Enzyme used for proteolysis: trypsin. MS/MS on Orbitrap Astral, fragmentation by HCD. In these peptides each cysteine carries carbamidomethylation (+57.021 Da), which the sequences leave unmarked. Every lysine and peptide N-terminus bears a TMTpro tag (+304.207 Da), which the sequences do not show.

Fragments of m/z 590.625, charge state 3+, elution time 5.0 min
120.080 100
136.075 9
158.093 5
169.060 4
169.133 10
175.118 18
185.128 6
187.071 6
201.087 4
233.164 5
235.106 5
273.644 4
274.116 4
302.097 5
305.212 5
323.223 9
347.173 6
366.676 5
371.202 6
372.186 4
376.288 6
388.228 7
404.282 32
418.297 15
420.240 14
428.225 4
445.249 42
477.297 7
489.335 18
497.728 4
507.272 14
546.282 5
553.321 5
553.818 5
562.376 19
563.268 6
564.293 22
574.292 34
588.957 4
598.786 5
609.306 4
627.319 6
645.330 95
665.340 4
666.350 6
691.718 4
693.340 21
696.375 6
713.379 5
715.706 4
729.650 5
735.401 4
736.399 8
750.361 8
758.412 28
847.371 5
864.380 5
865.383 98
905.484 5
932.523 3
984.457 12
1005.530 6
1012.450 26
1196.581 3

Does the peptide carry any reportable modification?
None to report.

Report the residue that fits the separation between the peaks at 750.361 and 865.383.
A difference of 115.022 is observed; it matches aspartate (D), residue mass 115.027.

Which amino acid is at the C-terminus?
R (arginine).

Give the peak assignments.
175.118 [y1], 388.228 [y4], 445.249 [y5], 574.292 [y6], 645.330 [y7], 758.412 [y8], 905.484 [y9], 420.240 [b1], 507.272 [b2], 564.293 [b3], 693.340 [b4], 750.361 [b5], 865.383 [b6], 1012.450 [b7], 1196.581 [b9], 158.093 [y1-NH3], 371.202 [y4-NH3], 428.225 [y5-NH3], 627.319 [y7-H2O], 546.282 [b3-H2O], 847.371 [b6-H2O], 665.340 [a4], 984.457 [a7], 169.060 [int GE-H2O], 185.128 [int LA], 187.071 [int GE], 201.087 [int AE], 302.097 [int EGD], 120.080 [immonium F], 305.212 [cleaved tag]

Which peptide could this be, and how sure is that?
DSGEGDFLAEGGGVR, high

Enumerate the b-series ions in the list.
b1, b2, b3, b4, b5, b6, b7 and b9.

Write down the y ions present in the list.
y1, y4, y5, y6, y7, y8 and y9.

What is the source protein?
Fibrinogen alpha chain (FGA, P02671), residues 21 to 35.

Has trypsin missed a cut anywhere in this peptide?
None.